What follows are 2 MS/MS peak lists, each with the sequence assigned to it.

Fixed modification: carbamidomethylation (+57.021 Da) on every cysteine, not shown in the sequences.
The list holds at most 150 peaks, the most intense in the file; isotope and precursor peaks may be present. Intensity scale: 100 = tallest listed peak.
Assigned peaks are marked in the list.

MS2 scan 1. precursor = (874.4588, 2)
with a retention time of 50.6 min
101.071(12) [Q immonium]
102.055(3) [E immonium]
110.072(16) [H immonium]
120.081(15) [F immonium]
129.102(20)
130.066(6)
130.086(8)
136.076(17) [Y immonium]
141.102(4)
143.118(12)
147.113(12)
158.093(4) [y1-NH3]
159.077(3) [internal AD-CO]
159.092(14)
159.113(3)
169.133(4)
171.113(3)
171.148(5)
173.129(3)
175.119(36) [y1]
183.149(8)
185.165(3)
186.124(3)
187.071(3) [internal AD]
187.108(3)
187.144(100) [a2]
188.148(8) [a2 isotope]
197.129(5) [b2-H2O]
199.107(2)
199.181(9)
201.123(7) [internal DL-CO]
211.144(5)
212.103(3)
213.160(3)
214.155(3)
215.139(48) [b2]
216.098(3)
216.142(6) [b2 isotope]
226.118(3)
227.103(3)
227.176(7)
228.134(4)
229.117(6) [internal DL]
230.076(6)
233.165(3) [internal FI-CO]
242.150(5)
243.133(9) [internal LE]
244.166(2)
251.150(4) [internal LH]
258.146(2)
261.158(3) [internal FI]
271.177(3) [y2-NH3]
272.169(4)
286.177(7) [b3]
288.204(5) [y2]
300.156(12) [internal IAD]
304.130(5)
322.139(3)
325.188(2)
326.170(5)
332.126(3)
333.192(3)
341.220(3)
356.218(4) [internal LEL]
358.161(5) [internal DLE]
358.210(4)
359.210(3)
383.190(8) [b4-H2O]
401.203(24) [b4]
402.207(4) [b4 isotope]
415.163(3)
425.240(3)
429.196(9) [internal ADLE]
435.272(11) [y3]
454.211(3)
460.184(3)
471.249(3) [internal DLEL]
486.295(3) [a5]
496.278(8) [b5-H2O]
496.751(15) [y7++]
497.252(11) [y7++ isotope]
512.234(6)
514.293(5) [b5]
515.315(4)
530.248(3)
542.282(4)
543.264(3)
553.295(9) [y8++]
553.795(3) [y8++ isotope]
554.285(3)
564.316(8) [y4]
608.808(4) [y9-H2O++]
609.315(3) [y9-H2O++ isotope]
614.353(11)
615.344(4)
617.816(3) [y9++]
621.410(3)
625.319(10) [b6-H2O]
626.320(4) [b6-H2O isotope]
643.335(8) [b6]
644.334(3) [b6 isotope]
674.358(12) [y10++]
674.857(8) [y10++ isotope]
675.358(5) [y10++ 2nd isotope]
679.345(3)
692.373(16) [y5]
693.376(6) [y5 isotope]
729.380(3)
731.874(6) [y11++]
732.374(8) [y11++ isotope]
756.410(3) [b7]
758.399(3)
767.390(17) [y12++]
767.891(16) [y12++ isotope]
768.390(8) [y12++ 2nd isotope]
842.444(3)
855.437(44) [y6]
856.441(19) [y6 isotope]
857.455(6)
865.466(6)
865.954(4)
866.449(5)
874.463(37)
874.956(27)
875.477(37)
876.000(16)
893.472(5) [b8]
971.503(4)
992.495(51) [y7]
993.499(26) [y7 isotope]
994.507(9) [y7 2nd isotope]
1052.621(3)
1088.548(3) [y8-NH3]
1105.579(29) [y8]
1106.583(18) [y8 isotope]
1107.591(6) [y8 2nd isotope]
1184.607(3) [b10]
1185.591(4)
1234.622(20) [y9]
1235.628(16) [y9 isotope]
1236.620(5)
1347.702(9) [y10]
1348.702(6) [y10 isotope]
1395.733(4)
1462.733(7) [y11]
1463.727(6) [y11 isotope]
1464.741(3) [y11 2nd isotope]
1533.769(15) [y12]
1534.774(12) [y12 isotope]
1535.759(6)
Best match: TIADLELHYQEFIR (prob. 99%)
Mass error: +5.1 ppm
Neutral mass: 1746.903 Da

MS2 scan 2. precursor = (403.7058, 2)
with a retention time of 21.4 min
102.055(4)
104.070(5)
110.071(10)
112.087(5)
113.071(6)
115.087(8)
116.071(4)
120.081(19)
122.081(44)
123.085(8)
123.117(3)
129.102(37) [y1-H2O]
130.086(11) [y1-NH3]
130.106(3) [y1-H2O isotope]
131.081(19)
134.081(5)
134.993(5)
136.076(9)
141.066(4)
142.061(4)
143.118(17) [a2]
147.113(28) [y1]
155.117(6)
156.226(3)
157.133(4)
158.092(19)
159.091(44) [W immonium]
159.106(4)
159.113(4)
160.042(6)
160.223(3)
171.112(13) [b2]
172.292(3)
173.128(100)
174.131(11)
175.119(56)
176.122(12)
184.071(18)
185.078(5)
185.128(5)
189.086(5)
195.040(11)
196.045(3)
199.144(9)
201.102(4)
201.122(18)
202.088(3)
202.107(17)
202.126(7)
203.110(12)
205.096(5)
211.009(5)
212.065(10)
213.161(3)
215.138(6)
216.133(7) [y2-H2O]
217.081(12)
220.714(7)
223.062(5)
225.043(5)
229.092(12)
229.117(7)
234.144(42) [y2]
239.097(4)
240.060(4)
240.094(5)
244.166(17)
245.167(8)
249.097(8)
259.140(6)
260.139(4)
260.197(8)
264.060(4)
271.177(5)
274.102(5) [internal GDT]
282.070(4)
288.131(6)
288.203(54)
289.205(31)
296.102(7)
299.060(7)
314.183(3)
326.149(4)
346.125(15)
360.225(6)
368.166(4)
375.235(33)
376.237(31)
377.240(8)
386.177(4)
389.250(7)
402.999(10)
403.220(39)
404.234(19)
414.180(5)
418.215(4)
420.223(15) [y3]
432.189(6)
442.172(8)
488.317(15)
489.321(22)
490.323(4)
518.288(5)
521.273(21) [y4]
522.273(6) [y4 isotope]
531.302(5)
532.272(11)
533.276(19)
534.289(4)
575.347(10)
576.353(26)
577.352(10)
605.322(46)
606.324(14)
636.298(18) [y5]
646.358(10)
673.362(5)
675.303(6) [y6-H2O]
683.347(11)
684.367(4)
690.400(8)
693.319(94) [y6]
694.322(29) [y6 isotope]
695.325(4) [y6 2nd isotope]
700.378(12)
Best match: IGDTWSK (prob. 95%)
Mass error: +0.0 ppm
Neutral mass: 805.397 Da

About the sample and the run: Digestion: trypsin. Source instrument: Q Exactive HF-X.